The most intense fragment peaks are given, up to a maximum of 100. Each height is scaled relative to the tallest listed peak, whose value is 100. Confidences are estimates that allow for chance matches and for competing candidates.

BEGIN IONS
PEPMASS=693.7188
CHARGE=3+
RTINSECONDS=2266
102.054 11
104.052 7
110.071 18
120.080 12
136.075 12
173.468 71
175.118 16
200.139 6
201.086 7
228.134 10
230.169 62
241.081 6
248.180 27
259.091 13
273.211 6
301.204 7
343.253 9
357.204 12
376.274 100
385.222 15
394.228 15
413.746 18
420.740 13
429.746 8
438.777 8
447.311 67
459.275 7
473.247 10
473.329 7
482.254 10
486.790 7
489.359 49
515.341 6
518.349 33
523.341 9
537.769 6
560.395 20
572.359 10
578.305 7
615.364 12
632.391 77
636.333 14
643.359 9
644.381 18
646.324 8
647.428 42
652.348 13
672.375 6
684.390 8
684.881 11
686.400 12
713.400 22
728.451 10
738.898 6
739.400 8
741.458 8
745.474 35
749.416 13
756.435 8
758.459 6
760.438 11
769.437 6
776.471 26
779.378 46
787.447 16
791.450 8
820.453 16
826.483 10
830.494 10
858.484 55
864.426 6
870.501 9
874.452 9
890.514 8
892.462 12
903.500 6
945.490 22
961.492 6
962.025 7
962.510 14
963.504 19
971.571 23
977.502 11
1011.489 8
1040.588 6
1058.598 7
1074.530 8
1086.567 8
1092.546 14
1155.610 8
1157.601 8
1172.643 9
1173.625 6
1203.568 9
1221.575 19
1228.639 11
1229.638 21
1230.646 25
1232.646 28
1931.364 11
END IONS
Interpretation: (+229.16)-TQLNTALSNMESALK(+229.16)
Confidence: 99%
Lower-ranked matches: -
Mods: a TMT 6/10/11-plex tag on the N-terminus and a TMT 6/10/11-plex tag on K15 | Formula: C83[13C]8H157N21[15N]2O29S | Theoretical neutral mass: 2078.1447 Da | Matched intensity: 30% | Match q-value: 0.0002 | From protein: Indoleamine 2,3-dioxygenase-like protein (CTHT_0051700, G0SDG5) | Protein's organism: Chaetomium thermophilum | Measured neutral mass: 2078.135 Da
Fragment matches: y1 at 376.274 | tag ion at 230.169 | b6 at 858.484 | y2 at 489.359 | y4 at 647.428 | y5 at 776.471 | b7 at 971.571 | y3 at 560.395 | b5 at 787.447 | b4 at 686.400 | immonium E at 102.054 | a6 at 830.494 | b3 at 572.359 | b9 at 1172.643 | b9-17 at 1155.610 | b8 at 1058.598 | immonium M at 104.052 | b2 at 459.275 | y5-18 at 758.459 | b5-18 at 769.437 | b8-18 at 1040.588

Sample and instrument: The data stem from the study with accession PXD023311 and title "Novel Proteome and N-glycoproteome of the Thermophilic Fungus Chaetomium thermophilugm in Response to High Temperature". Organism: Thermochaetoides thermophila. Sample conditions: strain: CGMCC 3.17990; material: mycelium; medium: CCM medium; time: 3 days growth; temperature: 30, 50 and 55 °C mixed in one TMT set; fraction: 14. Digestion was done with trypsin. Fragmentation: HCD; instrument: Q Exactive Plus.